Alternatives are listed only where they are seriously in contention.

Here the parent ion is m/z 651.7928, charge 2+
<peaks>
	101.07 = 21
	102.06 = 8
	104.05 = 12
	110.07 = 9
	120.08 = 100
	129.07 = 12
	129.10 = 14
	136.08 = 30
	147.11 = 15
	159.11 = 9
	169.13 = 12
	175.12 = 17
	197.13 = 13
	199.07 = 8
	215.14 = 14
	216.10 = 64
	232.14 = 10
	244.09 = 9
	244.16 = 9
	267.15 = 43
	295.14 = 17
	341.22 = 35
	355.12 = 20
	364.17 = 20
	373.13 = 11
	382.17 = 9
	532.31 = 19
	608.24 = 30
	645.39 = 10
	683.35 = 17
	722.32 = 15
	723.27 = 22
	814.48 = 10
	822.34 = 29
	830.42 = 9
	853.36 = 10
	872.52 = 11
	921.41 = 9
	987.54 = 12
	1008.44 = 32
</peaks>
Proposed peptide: FFSVVDSC(+57.02)EGR
Confidence: firm
Mass error: +0.0 ppm | Neutral mass: 1301.571 Da | Residues whose order the peaks leave open: S7-E9
Fragment matches: 102.06: imm(E); 120.08: imm(F); 175.12: y1+; 232.14: y2+; 267.15: a2+; 295.14: b2+; 364.17: b3-H2O+; 382.17: b3+; 608.24: y5+; 723.27: y6+; 822.34: y7+; 921.41: y8+; 1008.44: y9+

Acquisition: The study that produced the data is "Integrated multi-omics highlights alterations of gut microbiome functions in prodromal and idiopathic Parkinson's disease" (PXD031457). Fecal proteins reduced (DTT), alkylated (iodoacetamide), SP3 bead clean-up, trypsin digestion, two peptide elution fractions; nanoLC on Acclaim PepMap C18 coupled via TriVersa NanoMate to Q Exactive HF, full MS 350-1550 m/z at 120,000 resolution, label-free. Conditions of this sample: organism: human gut metagenome; material: feces. The enzyme used for digestion was trypsin. Instrument used: Q Exactive HF.